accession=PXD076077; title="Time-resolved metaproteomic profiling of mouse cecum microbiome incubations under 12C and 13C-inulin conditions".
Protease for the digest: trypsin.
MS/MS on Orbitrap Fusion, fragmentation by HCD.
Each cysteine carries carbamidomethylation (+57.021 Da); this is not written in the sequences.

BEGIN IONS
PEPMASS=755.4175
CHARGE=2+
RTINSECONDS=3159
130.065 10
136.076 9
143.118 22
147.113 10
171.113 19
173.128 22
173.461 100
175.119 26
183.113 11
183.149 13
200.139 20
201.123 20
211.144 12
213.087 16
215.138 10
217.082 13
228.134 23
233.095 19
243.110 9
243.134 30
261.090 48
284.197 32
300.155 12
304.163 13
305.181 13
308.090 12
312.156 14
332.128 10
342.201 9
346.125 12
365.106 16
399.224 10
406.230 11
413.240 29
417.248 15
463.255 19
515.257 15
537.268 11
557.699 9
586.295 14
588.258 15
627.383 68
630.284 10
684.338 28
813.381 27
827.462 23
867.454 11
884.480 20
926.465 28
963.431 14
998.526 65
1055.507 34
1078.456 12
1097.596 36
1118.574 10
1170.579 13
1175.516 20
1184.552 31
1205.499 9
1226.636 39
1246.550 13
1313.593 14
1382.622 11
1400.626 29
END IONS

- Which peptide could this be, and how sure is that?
  GLLEVNQEPLIER
Reliability: 99%

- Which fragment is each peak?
  143.118  a2
171.113  b2
175.119  y1
284.197  b3
304.163  y2
342.201  int LEV
413.240  b4
417.248  y3
627.383  y5
867.454  y7-NH3
884.480  y7
998.526  y8
1097.596  y9
1226.636  y10

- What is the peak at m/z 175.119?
  m/z 175.119 corresponds to y1, i.e. the last residue (R), charge 1+.

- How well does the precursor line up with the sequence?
  Calc. m/z 755.4172, error +0.4 ppm.

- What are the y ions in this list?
  y1, y2, y3, y5, y7, y8, y9 and y10.